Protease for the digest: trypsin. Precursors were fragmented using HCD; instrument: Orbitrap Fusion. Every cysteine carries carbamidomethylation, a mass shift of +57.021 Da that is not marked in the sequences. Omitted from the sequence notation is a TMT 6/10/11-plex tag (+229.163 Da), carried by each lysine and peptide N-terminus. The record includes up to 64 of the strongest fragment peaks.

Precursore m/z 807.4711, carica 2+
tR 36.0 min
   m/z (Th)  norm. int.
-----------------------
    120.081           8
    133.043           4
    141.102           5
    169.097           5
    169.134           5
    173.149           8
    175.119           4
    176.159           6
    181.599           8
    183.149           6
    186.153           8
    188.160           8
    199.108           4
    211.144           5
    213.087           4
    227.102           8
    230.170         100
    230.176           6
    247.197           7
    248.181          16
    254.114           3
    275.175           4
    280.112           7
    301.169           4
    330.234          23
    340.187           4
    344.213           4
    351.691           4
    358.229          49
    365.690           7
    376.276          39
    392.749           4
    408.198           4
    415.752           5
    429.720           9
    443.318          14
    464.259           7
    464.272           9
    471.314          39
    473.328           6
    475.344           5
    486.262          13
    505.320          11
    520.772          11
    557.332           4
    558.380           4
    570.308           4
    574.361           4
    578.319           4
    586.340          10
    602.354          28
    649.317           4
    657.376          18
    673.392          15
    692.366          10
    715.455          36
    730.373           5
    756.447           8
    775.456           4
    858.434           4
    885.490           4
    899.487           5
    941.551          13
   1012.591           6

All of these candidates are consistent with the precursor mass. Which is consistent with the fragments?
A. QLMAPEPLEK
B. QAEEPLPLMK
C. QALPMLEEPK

A. The number of matched b and y ions is 10 for A, 2 for B and 3 for C.

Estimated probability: 99%
Ions assigned: 376.276 y1 | 505.320 y2 | 715.455 y4 | 941.551 y6 | 1012.591 y7 | 358.229 b1 | 471.314 b2 | 602.354 b3 | 673.392 b4 | 899.487 b6 | 330.234 a1 | 443.318 a2 | 574.361 a3 | 141.102 internal-AP-28 | 169.097 internal-AP | 183.149 internal-PL-28 | 199.108 internal-PE-28 | 211.144 internal-PL | 227.102 internal-PE | 340.187 internal-EPL | 230.170 whole tag